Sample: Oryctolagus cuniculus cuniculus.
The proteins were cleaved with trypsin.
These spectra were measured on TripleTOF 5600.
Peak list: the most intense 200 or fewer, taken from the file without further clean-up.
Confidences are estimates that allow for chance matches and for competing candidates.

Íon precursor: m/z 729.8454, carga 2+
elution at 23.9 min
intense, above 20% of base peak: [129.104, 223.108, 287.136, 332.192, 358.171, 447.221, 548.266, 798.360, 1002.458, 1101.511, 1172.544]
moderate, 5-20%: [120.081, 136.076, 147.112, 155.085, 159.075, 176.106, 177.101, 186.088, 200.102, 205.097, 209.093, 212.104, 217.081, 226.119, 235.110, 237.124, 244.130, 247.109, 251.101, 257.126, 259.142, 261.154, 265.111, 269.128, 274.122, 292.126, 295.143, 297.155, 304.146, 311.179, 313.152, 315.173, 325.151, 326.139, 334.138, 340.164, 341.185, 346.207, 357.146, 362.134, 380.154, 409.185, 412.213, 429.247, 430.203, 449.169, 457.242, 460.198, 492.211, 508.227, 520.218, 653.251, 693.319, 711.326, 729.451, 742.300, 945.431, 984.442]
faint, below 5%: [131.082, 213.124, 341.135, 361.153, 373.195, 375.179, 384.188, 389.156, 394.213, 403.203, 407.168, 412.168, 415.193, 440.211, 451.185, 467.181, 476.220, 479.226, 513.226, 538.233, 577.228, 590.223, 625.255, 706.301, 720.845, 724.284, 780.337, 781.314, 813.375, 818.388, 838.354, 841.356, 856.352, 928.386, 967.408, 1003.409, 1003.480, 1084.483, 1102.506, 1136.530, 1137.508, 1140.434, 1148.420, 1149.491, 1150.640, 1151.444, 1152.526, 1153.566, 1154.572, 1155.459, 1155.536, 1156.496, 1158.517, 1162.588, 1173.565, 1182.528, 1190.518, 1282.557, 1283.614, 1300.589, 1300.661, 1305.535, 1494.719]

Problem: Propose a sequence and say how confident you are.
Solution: TGQAVGFSYTDANK (prob. 99%)

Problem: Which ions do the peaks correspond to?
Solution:
y1 147.112
y2 261.154
y3 332.192
y4 447.221
y5 548.266
y6 711.326
y7 798.360
y8 945.431
y9 1002.458
y10 1101.511
y11 1172.544
y12 1300.589
b2 159.075
b3 287.136
b4 358.171
b5 457.242
y2-NH3 244.130
y6-H2O 693.319
y7-H2O 780.337
y8-NH3 928.386
y9-H2O 984.442
y10-NH3 1084.483
y11-NH3 1155.536
b3-H2O 269.128
b4-H2O 340.164
b5-NH3 440.211
a2 131.082
a3 259.142
a5 429.247
precursor-H2O^2 720.845
internal GF-CO 177.101
internal GQ 186.088
internal QA 200.102
internal GF 205.097
internal TD 217.081
internal SY-CO 223.108
internal SY 251.101
internal GFS 292.126
internal YTDA 451.185
imm(F) 120.081
imm(Y) 136.076
y10 isotope 1102.506

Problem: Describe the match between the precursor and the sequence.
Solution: Calculated m/z: 729.8466; error: -1.7 ppm.